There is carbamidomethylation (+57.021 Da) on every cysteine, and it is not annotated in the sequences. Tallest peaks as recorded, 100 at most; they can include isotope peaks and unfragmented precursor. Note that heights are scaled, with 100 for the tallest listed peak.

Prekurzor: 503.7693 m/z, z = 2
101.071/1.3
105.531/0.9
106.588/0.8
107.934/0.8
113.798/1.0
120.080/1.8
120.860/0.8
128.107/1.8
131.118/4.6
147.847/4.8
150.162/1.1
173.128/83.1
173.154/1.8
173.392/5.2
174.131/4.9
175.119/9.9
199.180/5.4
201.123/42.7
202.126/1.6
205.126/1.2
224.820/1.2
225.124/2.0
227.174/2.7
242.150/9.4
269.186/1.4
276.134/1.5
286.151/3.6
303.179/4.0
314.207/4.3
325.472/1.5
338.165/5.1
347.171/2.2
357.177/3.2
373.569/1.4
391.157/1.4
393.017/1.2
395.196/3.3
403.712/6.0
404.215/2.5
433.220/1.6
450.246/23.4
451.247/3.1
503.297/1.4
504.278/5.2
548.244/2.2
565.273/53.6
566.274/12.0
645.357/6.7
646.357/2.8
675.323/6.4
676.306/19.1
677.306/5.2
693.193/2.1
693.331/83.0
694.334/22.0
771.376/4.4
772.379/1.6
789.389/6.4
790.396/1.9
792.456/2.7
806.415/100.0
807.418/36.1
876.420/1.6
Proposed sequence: SLLQDFQR - almost certain, 99%
Modified residues: none
Formula: C44H71N13O14
Precursor error: -0.3 ppm
Cleavages seen: 6 of 7
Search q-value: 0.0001
Source protein: RNA polymerase sigma factor SigB (sigB, A0A0D8FSN5)
Protein positions: 265-272
Organism: Ferrimicrobium acidiphilum
Order not fixed by the main ion series: S1-L2
Identified fragments:
- y6, 806.415
- a2, 173.128
- y5, 693.331
- y4, 565.273
- b2, 201.123
- y6+i, 807.418
- y3, 450.246
- y5+i, 694.334
- y5-NH3, 676.306
- y4+i, 566.274
- y1, 175.119
- internal LQ, 242.150
- y6-NH3, 789.389
- y5-H2O, 675.323
- y6^2, 403.712
- internal LL-CO, 199.180
- y5-NH3+i, 677.306
- y5-H2O^2, 338.165
- a2+i, 174.131
- b3, 314.207
- y2, 303.179
- y2-NH3, 286.151
- y6-NH3^2, 395.196
- internal LQD, 357.177
- y3+i, 451.247
- internal LL, 227.174
- y6^2+i, 404.215
- y4-NH3, 548.244
- y5^2, 347.171
- y6-NH3+i, 790.396
- imm. F, 120.080
- b2+i, 202.126
- y3-NH3, 433.220
- internal FQ, 276.134
- imm. Q, 101.071

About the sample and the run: Organism of origin: Ferrimicrobium acidiphilum DSM 19497. Sample conditions: run type: fraction series; strain: DSM 19497; material: cells; fraction: basic reverse phase fraction 09. Protease used: trypsin. Instrument = Orbitrap Fusion; fragmentation = HCD.